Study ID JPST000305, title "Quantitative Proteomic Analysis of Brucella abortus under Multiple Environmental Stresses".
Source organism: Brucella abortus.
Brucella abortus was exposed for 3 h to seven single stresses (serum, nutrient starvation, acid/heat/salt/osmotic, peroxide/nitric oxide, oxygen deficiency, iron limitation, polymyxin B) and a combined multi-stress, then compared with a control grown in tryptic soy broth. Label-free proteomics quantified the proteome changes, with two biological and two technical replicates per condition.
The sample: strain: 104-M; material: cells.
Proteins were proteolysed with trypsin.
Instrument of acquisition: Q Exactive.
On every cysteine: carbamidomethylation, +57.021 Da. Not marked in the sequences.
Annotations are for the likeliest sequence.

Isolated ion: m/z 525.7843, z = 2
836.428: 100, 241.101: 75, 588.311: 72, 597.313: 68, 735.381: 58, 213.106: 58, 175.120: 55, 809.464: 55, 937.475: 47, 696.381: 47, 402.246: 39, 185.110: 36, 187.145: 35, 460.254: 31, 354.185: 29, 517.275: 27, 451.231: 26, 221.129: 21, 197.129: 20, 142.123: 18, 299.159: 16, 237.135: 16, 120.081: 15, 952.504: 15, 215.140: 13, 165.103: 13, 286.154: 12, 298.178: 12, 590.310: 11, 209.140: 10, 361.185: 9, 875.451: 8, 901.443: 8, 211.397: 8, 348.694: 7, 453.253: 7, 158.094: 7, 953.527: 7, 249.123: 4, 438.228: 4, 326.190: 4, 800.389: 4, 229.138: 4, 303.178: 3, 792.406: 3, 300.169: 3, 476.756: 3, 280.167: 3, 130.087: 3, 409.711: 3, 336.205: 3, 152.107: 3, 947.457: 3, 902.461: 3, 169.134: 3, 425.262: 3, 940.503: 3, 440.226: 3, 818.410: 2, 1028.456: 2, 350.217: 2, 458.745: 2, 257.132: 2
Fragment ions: 175.12 (y1 +R) | 303.18 (y2 +Q) | 402.25 (y3 +V) | 517.28 (y4 +D) | 588.31 (y5 +A) | 735.38 (y6 +F) | 836.43 (y7 +T) | 937.48 (y8 +T) | 215.14 (b2 +IT) | 158.09 (y1-17) | 286.15 (y2-17) | 818.41 (y7-18) | 409.71 (y7-18^2) | 197.13 (b2-18) | 298.18 (b3-18) | 187.15 (a2) | 221.13 (internal-TF-28) | 249.12 (internal-TF) | 120.08 (immonium F)
ID: ITTFADVQR
Assignment confidence: secure, 99%
Lower-ranked matches: none in contention
Elemental formula: C46H75N13O15 | Calculated monoisotopic mass: 1049.5506 Da | Precursor mass error: +3.3 ppm | Explained intensity: 46% | Cleavages seen: 8 of 8 | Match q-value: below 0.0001 | Taxon: Brucella abortus